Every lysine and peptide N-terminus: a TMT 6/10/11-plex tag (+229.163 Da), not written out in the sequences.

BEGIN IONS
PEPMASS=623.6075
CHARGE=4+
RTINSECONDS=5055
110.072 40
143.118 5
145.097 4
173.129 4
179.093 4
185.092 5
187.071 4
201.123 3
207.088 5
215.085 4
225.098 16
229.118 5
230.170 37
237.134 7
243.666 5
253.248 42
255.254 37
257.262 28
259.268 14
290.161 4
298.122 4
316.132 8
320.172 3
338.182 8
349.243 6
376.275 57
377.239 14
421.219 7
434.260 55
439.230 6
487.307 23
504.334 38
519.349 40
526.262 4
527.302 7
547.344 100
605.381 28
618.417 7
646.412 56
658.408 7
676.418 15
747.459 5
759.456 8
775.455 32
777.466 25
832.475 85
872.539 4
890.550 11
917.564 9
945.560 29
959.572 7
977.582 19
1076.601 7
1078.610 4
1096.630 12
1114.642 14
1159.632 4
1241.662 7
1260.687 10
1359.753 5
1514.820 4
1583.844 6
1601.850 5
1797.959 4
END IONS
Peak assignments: 110.072 -> Imm-H | 173.129 -> int. TV-CO | 187.071 -> int. EG | 201.123 -> int. TV | 207.088 -> int. HS-H2O | 225.098 -> int. HS | 229.118 -> int. VE | 230.170 -> intact tag | 237.134 -> int. VH | 320.172 -> int. TVH-H2O | 338.182 -> int. TVH | 349.243 -> a1 | 376.275 -> y1 | 377.239 -> b1 | 434.260 -> b2 | 439.230 -> int. TTVH | 487.307 -> y2-NH3 | 504.334 -> y2 | 519.349 -> a3 | 547.344 -> b3 | 605.381 -> y3 | 618.417 -> a4 | 646.412 -> b4 | 658.408 -> y4-H2O | 676.418 -> y4 | 747.459 -> a5 | 759.456 -> y5-H2O | 775.455 -> b5 | 777.466 -> y5 | 832.475 -> b6 | 872.539 -> y6-H2O | 890.550 -> y6 | 917.564 -> a7 | 945.560 -> b7 | 959.572 -> y7-H2O | 977.582 -> y7 | 1076.601 -> b8 | 1096.630 -> y8-H2O | 1114.642 -> y8 | 1159.632 -> b9-H2O | 1260.687 -> b10-H2O | 1359.753 -> b11-H2O | 1514.820 -> b12 | 1583.844 -> b13-H2O | 1601.850 -> b13
Match: FGIVEGLMTTVHSITATQK, 0.98
Modified residues: only the fixed ones
Molecular formula: C106[13C]8H189N25[15N]2O32S
Error: +3.5 ppm
Explained intensity: 82%
Bond coverage: 16 of 18
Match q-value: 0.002
Order taken from the database: T9-V11

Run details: In terms of species, the sample is from Lathyrus oleraceus subsp. oleraceus. The digest was prepared with trypsin. The peptides were measured on Q Exactive.